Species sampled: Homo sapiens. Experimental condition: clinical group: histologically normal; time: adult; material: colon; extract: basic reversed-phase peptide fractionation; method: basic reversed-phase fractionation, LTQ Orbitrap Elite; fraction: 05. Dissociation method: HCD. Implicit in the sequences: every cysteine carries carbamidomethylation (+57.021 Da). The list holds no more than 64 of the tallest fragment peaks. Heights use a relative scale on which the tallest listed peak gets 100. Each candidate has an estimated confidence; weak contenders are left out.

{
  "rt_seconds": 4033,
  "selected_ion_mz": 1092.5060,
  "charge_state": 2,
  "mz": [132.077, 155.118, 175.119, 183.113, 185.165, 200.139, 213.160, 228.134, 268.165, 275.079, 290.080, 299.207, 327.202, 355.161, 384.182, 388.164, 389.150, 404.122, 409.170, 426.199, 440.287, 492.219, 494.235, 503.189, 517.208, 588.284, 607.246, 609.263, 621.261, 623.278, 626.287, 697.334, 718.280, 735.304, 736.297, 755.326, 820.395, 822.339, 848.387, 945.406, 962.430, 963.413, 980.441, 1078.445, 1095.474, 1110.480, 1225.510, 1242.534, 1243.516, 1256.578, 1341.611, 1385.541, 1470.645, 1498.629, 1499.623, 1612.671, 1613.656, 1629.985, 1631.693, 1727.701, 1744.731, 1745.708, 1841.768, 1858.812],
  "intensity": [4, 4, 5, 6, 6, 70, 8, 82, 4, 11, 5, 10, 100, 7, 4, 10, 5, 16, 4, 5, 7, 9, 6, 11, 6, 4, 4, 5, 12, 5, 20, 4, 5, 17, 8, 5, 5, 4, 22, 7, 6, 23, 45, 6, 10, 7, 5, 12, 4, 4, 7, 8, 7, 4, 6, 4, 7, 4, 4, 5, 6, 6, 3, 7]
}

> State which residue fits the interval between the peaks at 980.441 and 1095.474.
The interval measures 115.033 and matches aspartate (D), residue mass 115.027.

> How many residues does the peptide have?
The peptide has 18 residues.

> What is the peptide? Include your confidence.
NLVINCEVFDPQEHENIN
Confidence: 0.99
Other possibilities: none

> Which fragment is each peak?
185.165 [internal LV-CO]; 200.139 [a2]; 213.160 [internal LV]; 228.134 [b2]; 275.079 [internal NC]; 290.080 [internal CE]; 299.207 [a3]; 327.202 [b3]; 355.161 [internal PQE]; 388.164 [internal INC]; 389.150 [internal CEV]; 404.122 [internal NCE]; 440.287 [b4]; 492.219 [internal PQEH]; 494.235 [internal HENI]; 503.189 [internal NCEV]; 517.208 [internal INCE]; 609.263 [y5-NH3]; 621.261 [internal PQEHE]; 626.287 [y5]; 697.334 [b6-NH3]; 735.304 [internal PQEHEN]; 755.326 [y6]; 848.387 [b14^2]; 962.430 [y8-H2O]; 963.413 [y8-NH3]; 980.441 [y8]; 1078.445 [y9-NH3]; 1095.474 [y9]; 1225.510 [y10-NH3]; 1242.534 [y10]; 1341.611 [y11]; 1470.645 [y12]; 1612.671 [y13-H2O]; 1613.656 [y13-NH3]; 1727.701 [y14-NH3]; 1744.731 [y14]

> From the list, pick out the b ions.
b2, b3, b4 and b14.